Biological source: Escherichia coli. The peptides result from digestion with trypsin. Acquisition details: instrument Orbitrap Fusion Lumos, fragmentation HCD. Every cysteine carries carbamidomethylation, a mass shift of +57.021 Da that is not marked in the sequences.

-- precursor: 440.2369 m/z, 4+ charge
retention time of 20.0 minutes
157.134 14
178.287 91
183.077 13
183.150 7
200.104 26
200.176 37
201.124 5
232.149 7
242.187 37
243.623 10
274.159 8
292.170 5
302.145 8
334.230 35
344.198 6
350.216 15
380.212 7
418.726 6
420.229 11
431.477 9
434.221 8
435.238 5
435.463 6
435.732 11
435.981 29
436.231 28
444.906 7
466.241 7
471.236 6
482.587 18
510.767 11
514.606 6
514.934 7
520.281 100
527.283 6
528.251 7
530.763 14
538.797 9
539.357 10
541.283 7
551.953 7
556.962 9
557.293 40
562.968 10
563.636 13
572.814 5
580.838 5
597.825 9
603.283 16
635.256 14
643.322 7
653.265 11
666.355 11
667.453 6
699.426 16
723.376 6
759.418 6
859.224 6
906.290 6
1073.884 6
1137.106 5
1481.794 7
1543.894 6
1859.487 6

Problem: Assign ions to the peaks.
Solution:
y13+++	520.281
precursor-NH3++++	435.981
int HLQG	436.231
b2	200.104
y12+++	482.587
b2-NH3	183.077
y11++	666.355
precursor-H2O++++	435.732
y14+++	562.968
y10++	597.825
y6++	380.212
int AEHK	466.241
y9++	541.283
y6	759.418
y12++	723.376

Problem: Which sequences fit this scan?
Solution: AQINHLQGHFAEHKK
Confidence: 99%

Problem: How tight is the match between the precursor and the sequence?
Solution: The calculated m/z comes out at 440.2353, for an error of +3.6 ppm.

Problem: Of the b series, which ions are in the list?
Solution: b2.

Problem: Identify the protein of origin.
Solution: Small ribosomal subunit protein uS15 (rpsO, Q8X9M2), residues 34 to 48.

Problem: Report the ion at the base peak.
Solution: The signal at m/z 520.281 corresponds to y13+++, namely the last 13 residues (INHLQGHFAEHKK), charge 3+.